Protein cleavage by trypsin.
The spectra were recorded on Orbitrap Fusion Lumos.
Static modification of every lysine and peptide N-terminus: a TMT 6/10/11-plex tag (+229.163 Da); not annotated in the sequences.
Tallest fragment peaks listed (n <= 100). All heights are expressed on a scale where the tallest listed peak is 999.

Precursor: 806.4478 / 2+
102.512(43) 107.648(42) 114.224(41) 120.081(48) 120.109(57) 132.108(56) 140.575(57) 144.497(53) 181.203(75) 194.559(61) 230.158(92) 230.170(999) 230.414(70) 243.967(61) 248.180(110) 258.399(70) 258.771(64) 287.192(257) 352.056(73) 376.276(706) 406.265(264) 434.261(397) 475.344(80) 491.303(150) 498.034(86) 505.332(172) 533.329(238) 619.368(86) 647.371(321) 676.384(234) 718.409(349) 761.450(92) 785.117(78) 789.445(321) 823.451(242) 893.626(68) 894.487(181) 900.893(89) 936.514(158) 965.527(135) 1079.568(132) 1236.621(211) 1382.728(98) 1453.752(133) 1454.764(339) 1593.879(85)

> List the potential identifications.
  GFVNAAFGQDK - 99%

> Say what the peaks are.
376.276: y1 +K | 491.303: y2 +D | 676.384: y4 +GQ | 823.451: y5 +F | 894.487: y6 +A | 965.527: y7 +A | 1079.568: y8 +N | 287.192: b1 +G | 434.261: b2 +F | 533.329: b3 +V | 647.371: b4 +N | 718.409: b5 +A | 789.445: b6 +A | 936.514: b7 +F | 1236.621: b10 +GQD | 406.265: a2 | 505.332: a3 | 761.450: a6 | 120.081: imm F | 230.170: cleaved tag

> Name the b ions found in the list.
b1, b2, b3, b4, b5, b6, b7 and b10.

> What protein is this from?
26S proteasome non-ATPase regulatory subunit 2 (PSMD2, A0A8C0TPV3), residues 379 to 389.

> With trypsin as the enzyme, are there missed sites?
Missed sites: 0.